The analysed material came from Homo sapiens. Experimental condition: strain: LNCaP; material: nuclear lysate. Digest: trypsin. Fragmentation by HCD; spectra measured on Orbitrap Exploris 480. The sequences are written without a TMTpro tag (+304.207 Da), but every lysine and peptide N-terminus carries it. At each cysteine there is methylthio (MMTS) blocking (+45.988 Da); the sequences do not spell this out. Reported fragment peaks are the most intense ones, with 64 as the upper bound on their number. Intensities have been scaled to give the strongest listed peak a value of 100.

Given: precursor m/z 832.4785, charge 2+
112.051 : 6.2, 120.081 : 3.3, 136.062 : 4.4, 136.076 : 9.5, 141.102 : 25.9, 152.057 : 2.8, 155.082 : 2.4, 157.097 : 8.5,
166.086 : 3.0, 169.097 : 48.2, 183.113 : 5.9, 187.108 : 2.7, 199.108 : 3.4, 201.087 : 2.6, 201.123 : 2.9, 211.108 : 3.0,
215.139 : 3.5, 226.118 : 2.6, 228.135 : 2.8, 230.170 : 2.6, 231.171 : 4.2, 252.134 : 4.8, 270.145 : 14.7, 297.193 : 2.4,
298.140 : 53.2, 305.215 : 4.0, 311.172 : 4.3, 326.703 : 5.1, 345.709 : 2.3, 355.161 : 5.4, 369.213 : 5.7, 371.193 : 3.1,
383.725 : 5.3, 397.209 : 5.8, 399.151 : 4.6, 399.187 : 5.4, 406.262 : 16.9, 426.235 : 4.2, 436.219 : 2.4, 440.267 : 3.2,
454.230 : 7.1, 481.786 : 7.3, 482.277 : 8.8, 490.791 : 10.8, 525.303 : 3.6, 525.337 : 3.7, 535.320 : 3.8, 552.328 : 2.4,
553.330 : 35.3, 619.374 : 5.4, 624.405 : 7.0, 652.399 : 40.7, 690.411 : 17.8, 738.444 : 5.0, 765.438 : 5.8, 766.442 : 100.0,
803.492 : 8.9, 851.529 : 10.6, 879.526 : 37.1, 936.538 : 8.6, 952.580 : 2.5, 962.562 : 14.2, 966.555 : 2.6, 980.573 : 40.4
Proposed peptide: TFVNITPAEVGVL
Estimated probability: 99%
Precursor mass error: -5.6 ppm
Share of listed intensity explained: 75%
Bond coverage: 7 of 12
Protein match: Profilin-1 (PFN1, P07737)
Location: 39-51
Observed mass: 1662.942 Da
Order taken from the database: P7-G11, V12-L13
Marked peaks: 766.442 [b4], 298.140 [int(PAE)], 169.097 [int(PA)], 652.399 [b3], 980.573 [b6], 879.526 [b5], 553.330 [b2], 141.102 [int(PA-CO)], 406.262 [b1], 270.145 [int(TPA)], 962.562 [b6-H2O], 851.529 [a5], 157.097 [int(VG)], 454.230 [int(PAEVG)], 624.405 [a3], 397.209 [int(PAEV)], 399.187 [int(TPAE)], 738.444 [a4], 252.134 [int(TPA-H2O)], 231.171 [y2], 426.235 [int(NITP)], 305.215 [tag ion], 535.320 [b2-H2O], 525.337 [a2], 215.139 [int(IT)], 199.108 [int(TP)], 120.081 [imm. F], 228.135 [int(NI)], 201.087 [int(AE)], 952.580 [a6]